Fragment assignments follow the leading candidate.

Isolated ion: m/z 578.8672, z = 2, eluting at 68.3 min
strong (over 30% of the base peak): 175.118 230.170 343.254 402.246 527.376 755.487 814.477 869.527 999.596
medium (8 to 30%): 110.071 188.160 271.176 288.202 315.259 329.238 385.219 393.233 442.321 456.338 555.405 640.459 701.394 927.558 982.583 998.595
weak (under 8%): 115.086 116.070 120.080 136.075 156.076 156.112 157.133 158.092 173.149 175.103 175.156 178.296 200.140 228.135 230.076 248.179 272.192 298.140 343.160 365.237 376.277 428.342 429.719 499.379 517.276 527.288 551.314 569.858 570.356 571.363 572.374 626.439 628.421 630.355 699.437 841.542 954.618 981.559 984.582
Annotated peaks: 175.12: y1, 288.20: y2, 402.25: y3, 517.28: y4, 630.36: y5, 701.39: y6, 814.48: y7, 343.25: b1, 456.34: b2, 527.38: b3, 640.46: b4, 755.49: b5, 869.53: b6, 158.09: y1-NH3, 271.18: y2-NH3, 385.22: y3-NH3, 315.26: a1, 428.34: a2, 499.38: a3, 569.86: precursor-H2O(2+), 570.36: precursor-NH3(2+), 200.14: internal NI-CO, 228.14: internal NI, 230.08: internal DN, 343.16: internal IDN, 230.17: cleaved tag
Leading candidate: [TMT6plex]-LLAIDNIR, confident, 99%
Chemical formula: C49[13C]4H94N13[15N]O14; Precursor error: +1.7 ppm; Intensity explained: 69%; Cleavages seen: 7 of 7; Neutral mass: 1155.720 Da; Residues whose order the peaks leave open: none

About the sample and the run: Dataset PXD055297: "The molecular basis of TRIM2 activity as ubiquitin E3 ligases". Species in the dataset: Homo sapiens and Mus musculus. Experimental condition: method: TMT isobaric labelling, high pH reversed-phase fractionation, nanoLC-MS/MS DDA; fraction: fraction 3. enzyme=trypsin. Peptide fragmentation: HCD.